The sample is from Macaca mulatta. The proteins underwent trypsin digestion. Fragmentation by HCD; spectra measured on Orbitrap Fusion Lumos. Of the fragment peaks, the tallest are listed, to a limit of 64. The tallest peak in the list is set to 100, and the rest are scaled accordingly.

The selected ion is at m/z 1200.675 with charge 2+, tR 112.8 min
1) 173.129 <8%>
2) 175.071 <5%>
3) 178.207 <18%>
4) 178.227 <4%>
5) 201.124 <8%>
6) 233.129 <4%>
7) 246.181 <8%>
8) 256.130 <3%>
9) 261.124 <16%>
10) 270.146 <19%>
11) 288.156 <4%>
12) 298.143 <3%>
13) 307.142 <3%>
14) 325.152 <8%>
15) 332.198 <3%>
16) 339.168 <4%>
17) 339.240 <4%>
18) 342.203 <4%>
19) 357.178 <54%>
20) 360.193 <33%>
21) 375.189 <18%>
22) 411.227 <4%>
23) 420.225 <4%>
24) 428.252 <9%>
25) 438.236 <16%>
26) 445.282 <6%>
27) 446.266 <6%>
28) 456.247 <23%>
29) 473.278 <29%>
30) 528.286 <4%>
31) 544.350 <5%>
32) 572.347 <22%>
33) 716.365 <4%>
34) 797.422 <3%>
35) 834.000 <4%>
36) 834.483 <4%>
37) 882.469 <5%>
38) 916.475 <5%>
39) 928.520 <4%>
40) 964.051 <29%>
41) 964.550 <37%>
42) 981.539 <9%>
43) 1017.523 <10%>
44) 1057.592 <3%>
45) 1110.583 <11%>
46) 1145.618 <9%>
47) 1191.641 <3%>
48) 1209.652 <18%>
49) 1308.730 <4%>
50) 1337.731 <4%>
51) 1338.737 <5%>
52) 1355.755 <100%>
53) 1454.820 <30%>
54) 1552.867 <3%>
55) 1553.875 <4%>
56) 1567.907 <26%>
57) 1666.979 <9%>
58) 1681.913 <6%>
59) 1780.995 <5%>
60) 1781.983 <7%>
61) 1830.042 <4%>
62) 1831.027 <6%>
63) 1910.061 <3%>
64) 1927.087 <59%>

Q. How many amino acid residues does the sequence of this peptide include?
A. Residues: 22.

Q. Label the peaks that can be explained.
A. 246.181: y2 | 916.475: y8 | 1017.523: y9 | 1145.618: y10 | 1355.755: y12 | 1454.820: y13 | 1567.907: y14 | 1666.979: y15 | 834.000: y15²⁺ | 1830.042: y16 | 964.051: y17²⁺ | 175.071: b2 | 288.156: b3 | 375.189: b4 | 1338.737: y12-NH3 | 270.146: b3-H2O | 357.178: b4-H2O | 456.247: b5-H2O | 716.365: b7-H2O | 928.520: b9-H2O | 1780.995: b17-NH3 | 173.129: int. SL-CO | 201.124: int. SL | 233.129: int. PY-CO | 261.124: int. PY | 339.240: int. PLK | 360.193: int. VPY | 473.278: int. PYVI | 572.347: int. PYVIV | 964.550: y17²⁺ M+1

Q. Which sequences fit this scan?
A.
1. SSLSVPYVIVPLKTGQQEVEVK - 0.99

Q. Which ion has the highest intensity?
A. m/z 1355.755 = y12; the last 12 residues (PLKTGQQEVEVK), charge 1+.

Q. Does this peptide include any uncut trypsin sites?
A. Missed cleavages: 1; C-terminal to K13.

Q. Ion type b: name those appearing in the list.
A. b2, b3 and b4.

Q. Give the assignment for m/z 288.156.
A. That peak, m/z 288.156, is b3: the first 3 residues (SSL), charge 1+.